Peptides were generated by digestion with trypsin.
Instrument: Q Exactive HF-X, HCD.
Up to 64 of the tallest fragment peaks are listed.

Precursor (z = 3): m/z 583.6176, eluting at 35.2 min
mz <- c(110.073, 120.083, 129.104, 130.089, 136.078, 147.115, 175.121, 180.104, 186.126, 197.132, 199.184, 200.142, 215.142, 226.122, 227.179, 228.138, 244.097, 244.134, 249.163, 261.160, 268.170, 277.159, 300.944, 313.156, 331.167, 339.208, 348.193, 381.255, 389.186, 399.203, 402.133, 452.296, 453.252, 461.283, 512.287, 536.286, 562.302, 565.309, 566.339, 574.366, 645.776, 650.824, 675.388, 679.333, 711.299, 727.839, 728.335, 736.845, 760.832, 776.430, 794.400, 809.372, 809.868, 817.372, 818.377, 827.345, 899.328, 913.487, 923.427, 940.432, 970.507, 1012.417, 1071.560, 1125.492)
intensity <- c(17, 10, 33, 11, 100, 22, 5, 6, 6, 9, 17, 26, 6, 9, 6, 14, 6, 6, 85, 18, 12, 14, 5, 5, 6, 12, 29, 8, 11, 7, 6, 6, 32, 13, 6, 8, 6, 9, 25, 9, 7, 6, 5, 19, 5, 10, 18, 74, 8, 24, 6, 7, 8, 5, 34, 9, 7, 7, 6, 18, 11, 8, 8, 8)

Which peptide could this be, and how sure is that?
1. IYN[Deamidated]GNDTGHSDILSNK	0.98

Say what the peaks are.
immonium H	110.073
y1-H2O	129.104
y1-NH3	130.089
immonium Y	136.078
y1	147.115
int IL-CO	199.184
int IL	227.179
y2-NH3	244.134
a2	249.163
y2	261.160
b2	277.159
y3-NH3	331.167
y3	348.193
int N[Deamidated]GND	402.133
y4	461.283
y10²⁺	536.286
y5	574.366
y12²⁺	650.824
y13²⁺	679.333
y14-H2O²⁺	727.839
y14-NH3²⁺	728.335
y14²⁺	736.845
y7	776.430
y15-H2O²⁺	809.372
y15-NH3²⁺	809.868
y15²⁺	818.377
y8	913.487
y9	970.507
y10	1071.560

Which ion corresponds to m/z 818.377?
m/z 818.377 is assigned as y15²⁺, that is, the last 15 residues (YNGNDTGHSDILSNK), charge 2+.